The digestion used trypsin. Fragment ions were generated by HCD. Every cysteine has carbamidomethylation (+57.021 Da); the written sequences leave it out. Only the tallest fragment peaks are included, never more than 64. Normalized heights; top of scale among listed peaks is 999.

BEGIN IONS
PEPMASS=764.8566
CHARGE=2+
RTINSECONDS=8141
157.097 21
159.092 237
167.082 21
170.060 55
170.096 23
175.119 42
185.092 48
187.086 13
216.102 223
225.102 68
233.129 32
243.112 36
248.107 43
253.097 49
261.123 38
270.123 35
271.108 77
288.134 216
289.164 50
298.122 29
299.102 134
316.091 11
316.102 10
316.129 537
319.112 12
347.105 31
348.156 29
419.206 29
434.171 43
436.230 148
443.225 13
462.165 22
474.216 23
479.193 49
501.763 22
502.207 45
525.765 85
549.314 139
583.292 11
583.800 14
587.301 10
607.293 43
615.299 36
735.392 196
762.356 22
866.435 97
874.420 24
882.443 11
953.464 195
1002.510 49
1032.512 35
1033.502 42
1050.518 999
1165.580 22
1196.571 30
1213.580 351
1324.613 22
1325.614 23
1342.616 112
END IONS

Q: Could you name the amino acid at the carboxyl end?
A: That is arginine (R).

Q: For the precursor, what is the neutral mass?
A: The value is 1527.699 Da, the product of (m/z − 1.00728) and 2.

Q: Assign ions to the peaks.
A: y1 +R at 175.12 | y3 +GG at 289.16 | y4 +F at 436.23 | y5 +I at 549.31 | y6 +W at 735.39 | y7 +M at 866.44 | y8 +S at 953.46 | y9 +P at 1050.52 | y9^2+ at 525.77 | y10 +Y at 1213.58 | y10^2+ at 607.29 | y11 +E at 1342.62 | b2 +WE at 316.13 | b3 +Y at 479.19 | y4-NH3 at 419.21 | y9-H2O at 1032.51 | y11-H2O at 1324.61 | b2-H2O at 298.12 | a2 at 288.13 | internal PS-CO at 157.10 | internal PS-H2O at 167.08 | internal PS at 185.09 | internal YP-CO at 233.13 | internal YP at 261.12 | internal YPS at 348.16 | internal PSMWI at 615.30 | Imm-W at 159.09 | y11-H2O 13C at 1325.61

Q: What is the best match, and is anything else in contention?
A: {"WEYPSMWIFGGR": "almost certain"}